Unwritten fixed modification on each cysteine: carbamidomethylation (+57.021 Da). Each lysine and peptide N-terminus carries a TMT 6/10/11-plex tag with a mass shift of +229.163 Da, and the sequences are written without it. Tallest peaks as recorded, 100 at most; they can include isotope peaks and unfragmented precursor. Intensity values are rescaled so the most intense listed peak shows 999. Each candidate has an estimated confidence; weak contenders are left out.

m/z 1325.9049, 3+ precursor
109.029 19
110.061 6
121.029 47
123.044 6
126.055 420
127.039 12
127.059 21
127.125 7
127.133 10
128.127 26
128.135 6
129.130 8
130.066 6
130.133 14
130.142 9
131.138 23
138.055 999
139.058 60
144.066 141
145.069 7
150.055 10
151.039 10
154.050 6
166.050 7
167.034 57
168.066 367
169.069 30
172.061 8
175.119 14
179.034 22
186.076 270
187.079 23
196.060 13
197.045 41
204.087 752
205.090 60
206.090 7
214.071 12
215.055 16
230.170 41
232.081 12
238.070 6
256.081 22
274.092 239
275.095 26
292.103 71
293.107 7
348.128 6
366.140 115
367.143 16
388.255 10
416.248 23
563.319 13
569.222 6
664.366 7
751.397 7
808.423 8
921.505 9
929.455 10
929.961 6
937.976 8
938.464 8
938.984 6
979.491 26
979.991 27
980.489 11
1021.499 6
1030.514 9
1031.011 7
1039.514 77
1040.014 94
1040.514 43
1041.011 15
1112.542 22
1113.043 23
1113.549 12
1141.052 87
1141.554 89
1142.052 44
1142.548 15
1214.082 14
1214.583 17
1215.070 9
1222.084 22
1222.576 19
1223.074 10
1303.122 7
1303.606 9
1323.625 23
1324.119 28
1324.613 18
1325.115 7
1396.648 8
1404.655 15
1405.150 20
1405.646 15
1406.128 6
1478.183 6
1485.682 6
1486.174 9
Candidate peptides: {"WFTSGLASN[Glycan:HexNAc5Hex4Fuc1NeuAc1]SSWFR": 0.90}
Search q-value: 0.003
Precursor neutral mass: 3974.693 Da
Fragment matches: 175.119 (y1); 416.248 (b1); 563.319 (b2); 388.255 (a1); 138.055 (oxonium HexNAc fragment); 144.066 (oxonium HexNAc fragment); 168.066 (oxonium HexNAc-2H2O); 186.076 (oxonium HexNAc-H2O); 204.087 (oxonium HexNAc); 274.092 (oxonium NeuAc-H2O); 292.103 (oxonium NeuAc); 366.140 (oxonium HexHexNAc); 1039.514 (Y1(2+)); 1112.542 (Y1+Fuc(2+)); 1141.052 (Y2(2+)); 1214.082 (Y2+Fuc(2+)); 1222.084 (Y3(2+)); 230.170 (intact tag); 127.125 (reporter); 127.133 (reporter); 128.127 (reporter); 128.135 (reporter); 129.130 (reporter); 130.133 (reporter); 130.142 (reporter); 131.138 (reporter); 139.058 (oxonium HexNAc fragment isotope); 145.069 (oxonium HexNAc fragment isotope); 169.069 (oxonium HexNAc-2H2O isotope); 187.079 (oxonium HexNAc-H2O isotope); 205.090 (oxonium HexNAc isotope); 275.095 (oxonium NeuAc-H2O isotope); 293.107 (oxonium NeuAc isotope); 367.143 (oxonium HexHexNAc isotope); 1040.014 (Y1(2+) isotope); 1040.514 (Y1(2+) 2nd isotope); 1041.011 (Y1(2+) 3rd isotope); 1113.043 (Y1+Fuc(2+) isotope); 1113.549 (Y1+Fuc(2+) 2nd isotope); 1141.554 (Y2(2+) isotope); 1142.052 (Y2(2+) 2nd isotope); 1142.548 (Y2(2+) 3rd isotope); 1214.583 (Y2+Fuc(2+) isotope); 1222.576 (Y3(2+) isotope); 1223.074 (Y3(2+) 2nd isotope)

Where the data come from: Taxonomy: Canis lupus familiaris. The sample: material: cerebrospinal fluid. Protein digestion was performed with trypsin. Analysis was carried out on Q Exactive Plus.